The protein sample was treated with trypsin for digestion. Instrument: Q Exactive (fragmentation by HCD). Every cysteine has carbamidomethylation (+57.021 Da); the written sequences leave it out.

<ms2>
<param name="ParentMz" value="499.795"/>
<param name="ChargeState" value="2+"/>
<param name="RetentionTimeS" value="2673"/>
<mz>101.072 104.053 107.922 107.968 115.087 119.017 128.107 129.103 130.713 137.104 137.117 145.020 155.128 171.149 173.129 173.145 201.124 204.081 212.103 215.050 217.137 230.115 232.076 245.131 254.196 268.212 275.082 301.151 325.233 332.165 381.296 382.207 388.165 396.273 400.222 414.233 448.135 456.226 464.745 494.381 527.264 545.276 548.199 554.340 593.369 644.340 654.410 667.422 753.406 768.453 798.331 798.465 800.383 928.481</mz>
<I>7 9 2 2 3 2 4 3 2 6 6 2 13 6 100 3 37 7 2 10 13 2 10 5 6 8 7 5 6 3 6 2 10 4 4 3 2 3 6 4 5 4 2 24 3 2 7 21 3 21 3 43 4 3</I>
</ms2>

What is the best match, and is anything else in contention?
1) TVMLGTAAVK[+8.0142]: firm

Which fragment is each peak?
{"y1": 155.128, "y2": 254.196, "y3": 325.233, "y4": 396.273, "y6": 554.340, "y7": 667.422, "y8": 798.465, "b2": 201.124, "b3": 332.165, "y1-H2O": 137.117, "a2": 173.129, "internal GTA-H2O": 212.103, "internal ML-CO": 217.137, "internal GTA": 230.115, "internal ML": 245.131, "internal GTAA": 301.151, "Imm-M": 104.053}

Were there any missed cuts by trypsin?
No.